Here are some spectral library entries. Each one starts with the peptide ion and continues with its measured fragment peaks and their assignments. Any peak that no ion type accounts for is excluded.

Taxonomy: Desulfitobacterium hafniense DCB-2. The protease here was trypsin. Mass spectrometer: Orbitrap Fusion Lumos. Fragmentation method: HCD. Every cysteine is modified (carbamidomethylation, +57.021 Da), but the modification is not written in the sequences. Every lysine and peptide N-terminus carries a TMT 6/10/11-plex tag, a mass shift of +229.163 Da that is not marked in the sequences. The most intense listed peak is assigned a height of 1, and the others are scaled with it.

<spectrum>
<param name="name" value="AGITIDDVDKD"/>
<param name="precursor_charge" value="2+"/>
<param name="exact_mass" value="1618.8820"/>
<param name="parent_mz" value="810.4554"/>
<productMz>230.172 273.214 301.209 491.307 358.232 915.504 471.316 572.365 705.402 443.322 1319.687 1129.598 800.477 935.460 820.432 544.369 1014.574 554.356 1048.541 1149.594</productMz>
<RelativeIntensity>1.00 0.21 0.20 0.19 0.17 0.17 0.14 0.11 0.10 0.10 0.09 0.09 0.09 0.08 0.06 0.05 0.04 0.04 0.04 0.04</RelativeIntensity>
<label>"tag ion" "a1+" "b1+" "y2+" "b2+" "b7+" "b3+" "b4+" "y4+" "a3+" "y10+" "b9+" "b6+" "y6+" "y5+" "a4+" "b8+" "b4-H2O+" "y7+" "y8+"</label>
</spectrum>
Est. probability: 99%

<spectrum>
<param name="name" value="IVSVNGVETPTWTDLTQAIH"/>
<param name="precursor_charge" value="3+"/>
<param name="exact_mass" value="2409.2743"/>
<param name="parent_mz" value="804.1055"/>
<productMz>799.494 529.359 156.078 628.428 230.172 742.471 442.327 343.257 898.562 1027.605 159.093 511.349 110.072 870.567 171.114 315.262 199.109 301.153 610.417 269.163 601.266 898.467 340.200 226.120 1128.655 600.433 569.308 230.115 414.238 288.136 181.098 102.056</productMz>
<RelativeIntensity>1.00 0.52 0.50 0.41 0.41 0.34 0.33 0.30 0.28 0.24 0.22 0.17 0.17 0.15 0.14 0.14 0.13 0.13 0.13 0.10 0.10 0.10 0.09 0.09 0.09 0.09 0.08 0.08 0.07 0.07 0.07 0.07</RelativeIntensity>
<label>"b6+" "b3+" "y1+" "b4+" "tag ion" "b5+" "b2+" "b1+" "b7+" "b8+" "immonium W" "b3-H2O+" "immonium H" "a7+" "TP-CO internal" "a1+" "TP internal" "SVN internal" "b4-H2O+" "y2+" "PTWTD internal" "y8+" "y3+" "y4-NH3++" "b9+" "a4+" "y5+" "TQ internal" "LTQA internal" "TW internal" "TP-H2O internal" "immonium E"</label>
</spectrum>
Est. probability: 99%

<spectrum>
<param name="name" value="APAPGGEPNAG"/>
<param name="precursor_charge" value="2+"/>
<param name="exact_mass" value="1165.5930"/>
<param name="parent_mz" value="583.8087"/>
<productMz>212.105 809.442 469.302 341.148 781.447 301.210 680.399 230.172 283.142 441.307 358.175 623.377 184.109 273.215 398.264 186.089 244.095 509.240 261.121 158.094 652.404 102.056 155.083 380.196 147.078 169.098 438.202</productMz>
<RelativeIntensity>1.00 0.89 0.84 0.57 0.55 0.46 0.36 0.35 0.28 0.23 0.22 0.20 0.20 0.17 0.14 0.12 0.12 0.10 0.08 0.08 0.08 0.06 0.05 0.05 0.04 0.03 0.03</RelativeIntensity>
<label>"PN internal" "b7+" "b3+" "y4-NH3+" "a7+" "b1+" "b6+" "tag ion" "PNA internal" "a3+" "y4+" "b5+" "PN-CO internal" "a1+" "b2+" "NA internal" "y3-NH3+" "PAPGGE internal" "y3+" "NA-CO internal" "a6+" "immonium E" "PG internal" "PAPGG internal" "y2+" "PA internal" "PGGEP internal"</label>
</spectrum>
Est. probability: 99%

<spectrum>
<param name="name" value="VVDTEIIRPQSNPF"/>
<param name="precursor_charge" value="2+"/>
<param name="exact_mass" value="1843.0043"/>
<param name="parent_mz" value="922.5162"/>
<productMz>230.172 329.241 301.246 773.430 543.338 263.141 886.514 1301.692 226.120 428.310 427.196 1138.674 1071.600 1000.601 999.599 644.386 828.405 745.434 1416.718 313.153 689.330</productMz>
<RelativeIntensity>1.00 0.36 0.35 0.35 0.26 0.26 0.20 0.20 0.14 0.09 0.07 0.07 0.07 0.07 0.06 0.06 0.06 0.06 0.06 0.06 0.05</RelativeIntensity>
<label>"tag ion" "b1+" "a1+" "b5+" "b3+" "y2+" "b6+" "y11+" "PQ internal" "b2+" "PQSN internal" "b8-NH3+" "y9+" "b7+ isotope" "b7+" "b4+" "y7-NH3+" "a5+" "y12+" "PQS internal" "y6+"</label>
</spectrum>
Est. probability: 99%

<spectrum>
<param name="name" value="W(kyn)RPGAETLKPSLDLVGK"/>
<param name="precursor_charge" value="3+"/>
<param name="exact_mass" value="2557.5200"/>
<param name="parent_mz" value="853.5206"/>
<productMz>230.171 1057.651 433.300 957.551 645.454 751.452 847.845 559.323 532.370 576.349 760.481 376.278 992.102 949.037 742.939 1116.642 413.205 930.504 1144.641 960.597 420.246 913.480 1014.091 873.565</productMz>
<RelativeIntensity>1.00 0.57 0.55 0.52 0.40 0.33 0.25 0.19 0.18 0.17 0.16 0.15 0.15 0.14 0.12 0.12 0.12 0.11 0.11 0.10 0.08 0.07 0.07 0.07</RelativeIntensity>
<label>"tag ion" "y8+" "y2+" "b13++" "y4+" "b9++" "prec-NH3+++" "b2-NH3+" "y3+" "b2+" "y5+" "y1+" "y15++" "b13-NH3++" "b9-NH3++" "a8+" "PSLD internal" "b6+" "b8+" "y7+" "b1+" "b6-NH3+" "b14++" "y6+"</label>
</spectrum>
Est. probability: 90%